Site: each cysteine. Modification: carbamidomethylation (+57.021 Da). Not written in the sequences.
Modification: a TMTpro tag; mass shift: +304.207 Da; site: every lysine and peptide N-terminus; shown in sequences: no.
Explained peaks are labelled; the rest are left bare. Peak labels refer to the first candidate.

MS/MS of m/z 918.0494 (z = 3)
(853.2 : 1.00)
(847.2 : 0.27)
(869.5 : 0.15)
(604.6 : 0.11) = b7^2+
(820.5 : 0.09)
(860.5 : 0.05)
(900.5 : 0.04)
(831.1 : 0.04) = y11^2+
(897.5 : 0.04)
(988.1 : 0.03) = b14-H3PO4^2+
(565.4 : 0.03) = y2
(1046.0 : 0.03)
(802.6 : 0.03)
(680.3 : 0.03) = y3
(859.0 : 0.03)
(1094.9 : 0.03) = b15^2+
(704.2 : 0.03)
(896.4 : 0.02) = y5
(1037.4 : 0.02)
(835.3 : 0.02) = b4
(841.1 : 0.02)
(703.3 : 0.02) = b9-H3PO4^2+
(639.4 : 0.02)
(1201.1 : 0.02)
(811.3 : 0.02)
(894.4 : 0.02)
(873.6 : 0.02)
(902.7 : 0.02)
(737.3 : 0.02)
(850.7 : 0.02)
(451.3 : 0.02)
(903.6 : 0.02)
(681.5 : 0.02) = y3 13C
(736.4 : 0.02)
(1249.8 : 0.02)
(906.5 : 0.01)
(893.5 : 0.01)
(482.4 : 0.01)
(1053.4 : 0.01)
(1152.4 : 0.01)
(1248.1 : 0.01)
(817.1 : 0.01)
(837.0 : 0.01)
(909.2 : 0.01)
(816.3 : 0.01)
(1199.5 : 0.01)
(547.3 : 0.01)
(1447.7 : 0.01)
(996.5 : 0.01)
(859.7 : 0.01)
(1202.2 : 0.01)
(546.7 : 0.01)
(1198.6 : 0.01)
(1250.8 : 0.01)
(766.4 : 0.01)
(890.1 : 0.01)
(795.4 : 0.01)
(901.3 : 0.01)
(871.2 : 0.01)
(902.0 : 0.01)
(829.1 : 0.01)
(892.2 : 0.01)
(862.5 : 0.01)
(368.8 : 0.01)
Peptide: RCDVQEDS(ph)EGS(ph)ETDDNK (more likely than not) / RCDVQEDS(ph)EGSET(ph)DDNK (less likely)
The doubt is over which residue is modified.
From protein: Tyrosine-protein kinase BAZ1B (Baz1b, Q9Z277) | Position in protein: 699-715

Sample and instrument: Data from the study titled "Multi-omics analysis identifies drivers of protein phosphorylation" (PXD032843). Derived from Mus musculus. Enzymatic digestion was performed using trypsin. Dissociation method: CID. Fragment m/z values are accurate only to about 0.5.